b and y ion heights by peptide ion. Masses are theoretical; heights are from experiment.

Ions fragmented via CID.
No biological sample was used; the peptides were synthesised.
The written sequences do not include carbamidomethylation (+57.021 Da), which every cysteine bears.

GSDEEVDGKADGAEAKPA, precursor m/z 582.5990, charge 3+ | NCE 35
187.108  4 "y2"
258.145  6 "y5^2"
260.088  3 "b3"
293.663  1 "y6^2"
315.203  1 "y3"
322.174  2 "y7^2"
379.688  3 "y8^2"
386.240  6 "y4"
389.130  8 "b4"
415.206  2 "y9^2"
459.196  3 "b9^2"
479.254  6 "y10^2"
494.715  6 "b10^2"
507.764  37 "y11^2"
515.282  2 "y5"
518.173  21 "b5"
552.228  43 "b11^2"
565.278  100 "y12^2"
586.320  1 "y6"
614.812  55 "y13^2"
616.257  2 "b13^2"
617.241  19 "b6"
643.341  17 "y7"
679.333  41 "y14^2"
680.779  8 "b14^2"
716.297  5 "b15^2"
732.268  12 "b7"
743.855  27 "y15^2"
758.368  9 "y8"
780.345  9 "b16^2"
789.290  3 "b8"
801.368  36 "y16^2"
828.871  11 "b17^2"
829.405  12 "y9"
917.385  4 "b9"
957.500  1 "y10"
988.422  3 "b10"
1014.521  1 "y11"
1103.449  2 "b11"
1129.548  1 "y12"
1160.470  1 "b12"
1231.507  1 "b13"
1360.550  1 "b14"

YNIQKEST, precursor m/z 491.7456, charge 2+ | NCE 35
207.098  9 "y2"
278.114  100 "b2"
324.179  1 "b5^2"
336.140  3 "y3"
353.193  10 "y6^2"
388.701  3 "b6^2"
391.198  31 "b3"
410.214  2 "y7^2"
432.217  33 "b7^2"
464.235  35 "y4"
519.256  15 "b4"
592.294  61 "y5"
647.351  4 "b5"
705.378  88 "y6"
776.394  25 "b6"
819.421  8 "y7"
863.426  34 "b7"

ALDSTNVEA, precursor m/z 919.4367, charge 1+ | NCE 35
387.187  2 "b4"
432.209  2 "y4"
533.257  4 "y5"
602.278  10 "b6"
620.289  9 "y6"
701.346  87 "b7"
735.316  20 "y7"
830.389  100 "b8"
848.400  9 "y8"

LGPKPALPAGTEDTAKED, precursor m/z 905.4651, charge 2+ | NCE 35
263.087  1 "y2"
268.166  1 "b3"
391.182  11 "y3"
396.261  6 "b4"
423.266  1 "b9^2"
462.219  5 "y4"
483.207  1 "y9^2"
493.313  2 "b5"
502.300  1 "b11^2"
563.267  16 "y5"
564.350  29 "b6"
567.251  1 "y11^2"
623.794  1 "y12^2"
624.335  2 "b13^2"
659.312  3 "y13^2"
674.859  3 "b14^2"
677.434  70 "b7"
678.294  38 "y6"
707.838  4 "y14^2"
710.378  6 "b15^2"
771.886  1 "y15^2"
774.425  22 "b16^2"
774.487  22 "b8"
807.337  5 "y7"
820.412  30 "y16^2"
838.946  100 "b17^2"
845.524  12 "b9"
848.923  14 "y17^2"
908.384  1 "y8"
965.406  9 "y9"
1003.594  6 "b11"
1036.443  3 "y10"
1132.636  12 "b12"
1133.496  88 "y11"
1246.580  9 "y12"
1247.663  36 "b13"
1317.617  4 "y13"
1348.711  10 "b14"
1414.670  73 "y14"
1419.748  28 "b15"
1542.765  1 "y15"
1547.843  1 "b16"
1639.817  1 "y16"

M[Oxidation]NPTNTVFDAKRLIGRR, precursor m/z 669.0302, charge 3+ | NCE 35
251.166  1 "y4^2"
262.086  6 "b2"
307.708  1 "y5^2"
331.220  1 "y2"
359.138  2 "b3"
388.242  1 "y3"
460.186  1 "b4"
485.325  13 "y8^2"
501.326  1 "y4"
542.839  2 "y9^2"
574.229  3 "b5"
614.410  4 "y5"
616.373  5 "y10^2"
618.290  4 "b11^2"
675.277  1 "b6"
696.340  1 "b12^2"
716.431  12 "y12^2"
770.511  1 "y6"
773.452  7 "y13^2"
774.345  6 "b7"
809.424  2 "b14^2"
823.976  9 "y14^2"
872.502  100 "y15^2"
898.606  3 "y7"
915.986  11 "b16^2"
921.413  1 "b8"
929.524  4 "y16^2"
969.643  2 "y8"
1036.440  1 "b9"
1107.478  1 "b10"
1235.573  1 "b11"
1431.854  1 "y12"

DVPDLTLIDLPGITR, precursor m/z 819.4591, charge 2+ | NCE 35
276.167  3 "y2"
312.155  1 "b3"
389.251  1 "y3"
427.182  2 "b4"
446.272  1 "y4"
540.266  7 "b5"
543.325  48 "y5"
549.830  1 "y10^2"
606.372  1 "y11^2"
641.314  5 "b6"
656.409  17 "y6"
663.885  1 "y12^2"
712.411  100 "y13^2"
754.398  10 "b7"
761.946  1 "y14^2"
771.436  38 "y7"
867.482  19 "b8"
884.520  33 "y8"
982.509  8 "b9"
997.604  13 "y9"
1095.593  29 "b10"
1098.652  12 "y10"
1192.646  1 "b11"
1211.736  1 "y11"
1249.667  1 "b12"
1326.763  1 "y12"
1362.751  4 "b13"
1423.816  2 "y13"
1463.799  1 "b14"

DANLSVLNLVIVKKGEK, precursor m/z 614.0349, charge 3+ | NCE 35
187.071  5 "b2"
231.140  1 "y4^2"
276.155  1 "y2"
295.187  1 "y5^2"
301.114  17 "b3"
333.177  1 "y3"
344.721  1 "y6^2"
401.263  2 "y7^2"
414.198  13 "b4"
450.797  2 "y8^2"
461.272  2 "y4"
501.230  4 "b5"
507.340  3 "y9^2"
564.361  11 "y10^2"
589.367  5 "y5"
600.299  7 "b6"
620.903  14 "y11^2"
670.437  25 "y12^2"
688.435  3 "y6"
713.383  3 "b7"
713.953  100 "y13^2"
754.464  1 "b14^2"
770.495  61 "y14^2"
782.975  3 "b15^2"
801.519  2 "y7"
827.517  84 "y15^2"
847.496  9 "b16^2"
863.035  1 "y16^2"
900.588  1 "y8"
940.510  1 "b9"
1013.672  1 "y9"
1039.578  1 "b10"
1127.715  1 "y10"
1152.662  1 "b11"
1251.731  1 "b12"
1379.826  1 "b13"